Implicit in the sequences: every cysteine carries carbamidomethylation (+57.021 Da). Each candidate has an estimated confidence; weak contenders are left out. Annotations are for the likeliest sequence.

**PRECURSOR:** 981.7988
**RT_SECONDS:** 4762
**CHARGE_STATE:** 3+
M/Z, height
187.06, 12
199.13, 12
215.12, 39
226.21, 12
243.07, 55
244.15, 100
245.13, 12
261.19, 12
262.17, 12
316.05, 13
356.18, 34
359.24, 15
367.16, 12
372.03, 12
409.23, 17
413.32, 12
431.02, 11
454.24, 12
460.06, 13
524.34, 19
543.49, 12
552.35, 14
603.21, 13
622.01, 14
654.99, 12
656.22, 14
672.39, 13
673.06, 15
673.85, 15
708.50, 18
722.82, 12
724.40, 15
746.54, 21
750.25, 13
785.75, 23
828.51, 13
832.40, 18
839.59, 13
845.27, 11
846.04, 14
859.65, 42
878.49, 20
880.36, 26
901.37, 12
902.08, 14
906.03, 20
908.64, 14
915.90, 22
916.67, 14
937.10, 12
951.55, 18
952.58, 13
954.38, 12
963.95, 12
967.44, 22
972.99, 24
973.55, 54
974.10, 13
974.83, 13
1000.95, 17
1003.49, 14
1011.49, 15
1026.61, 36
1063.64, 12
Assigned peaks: a2 (215.12); b2 (243.07); y2 (244.15); y3 (359.24); y4-H2O (454.24); y6 or b6-NH3 (656.22); y9 (951.55); y9 iso1 (952.58); y17²⁺ (1000.95)
ID: LEEDADSPSCFEEKPEEPVVLALDPK, probable, 90%
Modified residues: only the fixed ones
Precursor error: +0.1 ppm
Explained intensity: 23%
Bonds covered: 5 of 25
Protein: Activity-dependent neuroprotector homeobox protein (Adnp, Q9Z103)
Position in protein: 731-756
Protein's organism: Mus musculus
Observed mass: 2942.375 Da

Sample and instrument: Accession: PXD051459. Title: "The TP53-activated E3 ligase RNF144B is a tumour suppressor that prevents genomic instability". Sample species: Mus musculus. Experimental condition: material: oncogene-expressing (E1A, HRas G12V) mouse embryonic fibroblasts; genotype: control shRNA (Renilla); medium: DMEM with 10% FBS. The enzyme used for digestion was trypsin. Fragmentation by HCD; spectra measured on Orbitrap Eclipse. Fragments were measured at unit resolution, so match them within 0.5 m/z.